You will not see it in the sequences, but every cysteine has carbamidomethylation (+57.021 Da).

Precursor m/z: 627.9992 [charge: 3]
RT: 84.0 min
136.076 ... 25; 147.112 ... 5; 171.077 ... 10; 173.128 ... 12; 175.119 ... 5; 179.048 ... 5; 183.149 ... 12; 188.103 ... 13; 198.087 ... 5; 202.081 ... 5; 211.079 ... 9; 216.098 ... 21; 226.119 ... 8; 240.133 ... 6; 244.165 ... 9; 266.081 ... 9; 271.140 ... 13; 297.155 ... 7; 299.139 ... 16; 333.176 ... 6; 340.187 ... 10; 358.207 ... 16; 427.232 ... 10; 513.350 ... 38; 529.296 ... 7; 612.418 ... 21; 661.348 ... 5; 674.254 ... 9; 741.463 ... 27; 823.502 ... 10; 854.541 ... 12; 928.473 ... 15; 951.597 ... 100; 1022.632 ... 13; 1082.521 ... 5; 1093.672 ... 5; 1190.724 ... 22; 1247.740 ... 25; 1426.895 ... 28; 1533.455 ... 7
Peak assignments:
y(1)+ +K 147.11
y(4)+ +PLR 513.35
y(5)+ +V 612.42
y(6)+ +E 741.46
y(7)+ +L 854.54
y(8)+ +P 951.60
y(9)+ +A 1022.63
y(10)+ +A 1093.67
y(11)+ +P 1190.72
y(12)+ +G 1247.74
b(2)+ +NT 216.10
b(2)-H2O+ 198.09
b(7)-H2O+ 674.25
a(2)+ 188.10
internal NS 202.08
internal GPA 226.12
internal PAA 240.13
internal GPAA 297.16
internal PLE 340.19
Ranked matches: {"NTNSSMGPAAPLEVPLRK": "confident, 99%"}
Molecular formula: C80H136N24O26S
Share of listed intensity explained: 60%
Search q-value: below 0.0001
Measured neutral mass: 1880.976 Da

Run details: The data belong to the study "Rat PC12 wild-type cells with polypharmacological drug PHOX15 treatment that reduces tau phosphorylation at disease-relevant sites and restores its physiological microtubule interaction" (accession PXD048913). The sample under study is from Rattus norvegicus. The study tests whether the 2-phenyloxazole compound PHOX15, which inhibits tau aggregation and the tau kinases GSK3β and Cdk5, changes protein levels and phosphorylation in neuronal cells. Neuronally differentiated rat PC12 cells were treated with PHOX15 or DMSO carrier and analysed by label-free proteomics and TiO2-enriched phosphoproteomics. Digest: trypsin. Measurements were performed with Q Exactive as the instrument.